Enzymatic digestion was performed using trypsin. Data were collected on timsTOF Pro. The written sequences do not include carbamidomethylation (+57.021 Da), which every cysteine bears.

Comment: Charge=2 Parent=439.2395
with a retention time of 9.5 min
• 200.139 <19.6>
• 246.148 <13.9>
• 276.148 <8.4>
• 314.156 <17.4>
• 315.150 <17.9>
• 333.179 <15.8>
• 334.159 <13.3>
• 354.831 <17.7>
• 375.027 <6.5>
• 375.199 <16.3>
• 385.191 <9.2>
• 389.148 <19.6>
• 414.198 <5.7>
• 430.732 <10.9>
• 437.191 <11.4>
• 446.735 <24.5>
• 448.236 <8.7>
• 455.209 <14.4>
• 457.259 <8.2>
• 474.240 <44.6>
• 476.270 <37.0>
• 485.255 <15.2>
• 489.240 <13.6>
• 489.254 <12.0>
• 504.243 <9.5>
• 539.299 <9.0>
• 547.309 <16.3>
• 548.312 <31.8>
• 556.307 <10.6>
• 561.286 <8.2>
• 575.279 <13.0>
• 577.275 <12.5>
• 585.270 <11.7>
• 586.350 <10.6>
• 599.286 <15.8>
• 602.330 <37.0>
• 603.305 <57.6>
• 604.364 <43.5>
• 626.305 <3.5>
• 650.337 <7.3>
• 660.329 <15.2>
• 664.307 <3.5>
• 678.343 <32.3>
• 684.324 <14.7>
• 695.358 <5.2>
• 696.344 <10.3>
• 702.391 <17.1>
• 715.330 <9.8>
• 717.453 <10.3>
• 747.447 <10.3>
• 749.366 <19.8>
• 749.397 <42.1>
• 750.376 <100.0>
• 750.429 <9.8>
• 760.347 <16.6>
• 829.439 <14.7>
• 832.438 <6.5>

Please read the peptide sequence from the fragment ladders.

Precursor m/z = 439.2395, charge = 2+, neutral mass = 876.464 Da.

y ions in order from the C-terminus, measured from water plus a proton (19.018):
y? 476.270: +457.252 = a stretch that the mass alone does not identify
y? 547.309: +71.039 = A
y? 678.343: +131.034 = M
y? 749.397: +71.054 = A
Last y ion to MH+: 128.07 = K

Series: b; read from: N-terminus; start: a proton (1.007):
b2 200.139: +199.132 = maybe A + K; order not shown
b? 489.254: +289.115 = a stretch that the mass alone does not identify
b? 602.330: +113.076 = L/I
From the final b ion to the whole peptide (MH+ minus water): 257.13 = maybe A + W, or E + K, or R + T; order not shown

The complement of y 476.270 lies 87.04 from b 489.254: S

Combined: KAMASL[gap 257.13]. These steps give only the mass of each gap. L is written for L/I.

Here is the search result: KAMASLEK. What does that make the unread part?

- EK: calculated 257.138, observed 257.13
Total: 876.474 Da calculated, 876.464 Da from the precursor.

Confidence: 0.90
Peak identities: 476.270 -> y4, 547.309 -> y5, 678.343 -> y6, 749.397 -> y7, 375.199 -> y7++, 200.139 -> b2, 489.254 -> b5, 602.330 -> b6, 660.329 -> y6-H2O, 314.156 -> b3-NH3, 385.191 -> b4-NH3, 430.732 -> p-NH3++